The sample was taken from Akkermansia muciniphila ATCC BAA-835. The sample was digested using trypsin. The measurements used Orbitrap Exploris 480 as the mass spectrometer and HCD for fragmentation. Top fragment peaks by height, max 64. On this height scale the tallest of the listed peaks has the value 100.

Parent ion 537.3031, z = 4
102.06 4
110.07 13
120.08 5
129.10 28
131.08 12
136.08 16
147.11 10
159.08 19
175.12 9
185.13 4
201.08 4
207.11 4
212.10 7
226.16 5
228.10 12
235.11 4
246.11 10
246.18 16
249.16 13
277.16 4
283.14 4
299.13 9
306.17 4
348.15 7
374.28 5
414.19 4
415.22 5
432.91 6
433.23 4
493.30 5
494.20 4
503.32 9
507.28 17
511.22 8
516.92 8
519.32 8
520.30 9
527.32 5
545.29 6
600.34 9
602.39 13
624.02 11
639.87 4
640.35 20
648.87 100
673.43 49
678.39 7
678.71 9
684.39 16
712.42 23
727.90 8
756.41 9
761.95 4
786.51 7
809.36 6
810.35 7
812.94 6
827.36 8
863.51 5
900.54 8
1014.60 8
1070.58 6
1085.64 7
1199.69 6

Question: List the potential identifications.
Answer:
  IYAEFVPKKPGDKKPSDVK 0.99

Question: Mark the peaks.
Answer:
| m/z | ion |
|---|---|
| 147.11 | y1+ |
| 246.18 | y2+ |
| 545.29 | y5+ |
| 1070.58 | y10+ |
| 712.42 | y13++ |
| 761.95 | y14++ |
| 600.34 | y16+++ |
| 624.02 | y17+++ |
| 277.16 | b2+ |
| 129.10 | y1-H2O+ |
| 249.16 | a2+ |
| 102.06 | imm E |
| 120.08 | imm F |
| 136.08 | imm Y |
Likely co-fragmented peptide: TGSAPNANNIAVEKVK, 3+, precursor 538.29. Ions: b2+ 159.08, b3+ 246.11, y3+ 374.28, y4+ 503.32, y5+ 602.39, y6+ 673.43, y7+ 786.51, b9+ 827.36, y9+ 1014.60, y10+ 1085.64